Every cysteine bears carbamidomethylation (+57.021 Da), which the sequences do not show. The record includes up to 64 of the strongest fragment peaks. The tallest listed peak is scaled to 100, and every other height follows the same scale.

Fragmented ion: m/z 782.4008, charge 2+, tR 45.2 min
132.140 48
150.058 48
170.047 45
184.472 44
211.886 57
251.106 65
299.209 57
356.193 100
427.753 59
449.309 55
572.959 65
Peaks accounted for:
y(1) +M	150.058
y(2) +T	251.106
b(3) +LNQ	356.193
Top hit: LNQIGTLTETLETM (tentative)

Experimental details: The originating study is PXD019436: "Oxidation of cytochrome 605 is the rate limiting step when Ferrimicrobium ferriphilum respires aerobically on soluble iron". Taxon: Ferrimicrobium acidiphilum DSM 19497. Conditions of this sample: strain: DSM 19497; material: cells. Protein cleavage by trypsin. Spectra were acquired by HCD fragmentation; the instrument was Orbitrap Fusion.